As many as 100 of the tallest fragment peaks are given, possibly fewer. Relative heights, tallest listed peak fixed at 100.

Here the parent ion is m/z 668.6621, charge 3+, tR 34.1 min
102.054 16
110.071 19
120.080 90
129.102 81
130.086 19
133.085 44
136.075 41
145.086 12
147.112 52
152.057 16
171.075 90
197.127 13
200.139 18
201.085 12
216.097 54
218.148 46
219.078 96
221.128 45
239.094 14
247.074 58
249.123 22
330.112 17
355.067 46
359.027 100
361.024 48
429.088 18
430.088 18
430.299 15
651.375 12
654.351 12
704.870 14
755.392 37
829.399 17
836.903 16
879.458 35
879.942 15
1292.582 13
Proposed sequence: DMTFTTSESDGRFVLVAK
Assignment confidence: highly likely, 90%
Modified residues: none | Precursor error: -1.3 ppm | Share of listed intensity explained: 47% | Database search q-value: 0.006 | Source protein: Protein translocase subunit SecD (secD, Q9KTY7) | Location: 198-215 | Organism: Vibrio cholerae | Neutral mass: 2002.964 Da | Order not shown by the fragments: D1-M2, T3-F4, S7-V14, L15-V16
Peaks accounted for:
m/z 102.054: imm(E)
m/z 120.080: imm(F)
m/z 129.102: y1-H2O
m/z 130.086: y1-NH3
m/z 147.112: y1
m/z 200.139: y2-H2O
m/z 218.148: y2
m/z 219.078: a2
m/z 247.074: b2
m/z 330.112: b3-H2O
m/z 430.299: y4
m/z 654.351: y12++
m/z 704.870: y13++
m/z 755.392: y14++
m/z 879.458: y16++

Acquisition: Source species: Vibrio cholerae O1 biovar El Tor str. N16961. Recorded for this sample: material: cell lysate immunoprecipitate; genotype: wild type with empty vector control; treatment: anti-FLAG pull-down; medium: LB; time: mid-log phase. Protease used: trypsin. Peptides were fragmented with HCD and the spectra were recorded on Q Exactive Plus.